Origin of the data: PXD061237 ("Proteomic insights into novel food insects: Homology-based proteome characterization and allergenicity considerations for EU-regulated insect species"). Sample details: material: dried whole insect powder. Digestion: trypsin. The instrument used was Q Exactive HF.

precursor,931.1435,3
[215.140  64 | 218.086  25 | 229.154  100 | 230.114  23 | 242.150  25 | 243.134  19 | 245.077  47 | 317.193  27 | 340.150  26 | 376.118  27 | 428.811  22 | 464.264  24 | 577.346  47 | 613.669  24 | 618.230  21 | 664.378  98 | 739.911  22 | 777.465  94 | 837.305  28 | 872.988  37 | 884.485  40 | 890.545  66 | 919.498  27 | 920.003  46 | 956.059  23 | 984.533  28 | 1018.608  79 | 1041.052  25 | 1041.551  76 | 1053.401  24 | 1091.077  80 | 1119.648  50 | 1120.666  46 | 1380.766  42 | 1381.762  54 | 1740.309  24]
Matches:
1. ELDEM[Oxidation]VNEAPGPINFTQLLSLFAAR | 90%
Modifications: oxidation on M5 | Chemical formula: C124H195N31O40S | Precursor mass error: +6.7 ppm | Matched intensity: 54% | Bonds covered: 11 of 24 | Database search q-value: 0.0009 | Source protein: Myosin regulatory light chain (A0A9E7YWL6) | Residues: 99-123 | Neutral mass: 2790.409 Da | Order taken from the database: E1-L2, D3-A9, P10-I13, N14-F15, A23-R25
What each peak is:
[215.140  64 "a2" | 218.086  25 "n/a" | 229.154  100 "n/a" | 230.114  23 "int. TQ" | 242.150  25 "int. QL" | 243.134  19 "b2" | 245.077  47 "int. DE" | 317.193  27 "y3" | 340.150  26 "b3-H2O" | 376.118  27 "n/a" | 428.811  22 "n/a" | 464.264  24 "y4" | 577.346  47 "y5" | 613.669  24 "n/a" | 618.230  21 "n/a" | 664.378  98 "y6" | 739.911  22 "n/a" | 777.465  94 "y7" | 837.305  28 "n/a" | 872.988  37 "y16(2+)" | 884.485  40 "n/a" | 890.545  66 "y8" | 919.498  27 "n/a" | 920.003  46 "n/a" | 956.059  23 "n/a" | 984.533  28 "n/a" | 1018.608  79 "y9" | 1041.052  25 "n/a" | 1041.551  76 "n/a" | 1053.401  24 "n/a" | 1091.077  80 "n/a" | 1119.648  50 "y10" | 1120.666  46 "n/a" | 1380.766  42 "y12" | 1381.762  54 "y12+i" | 1740.309  24 "n/a"]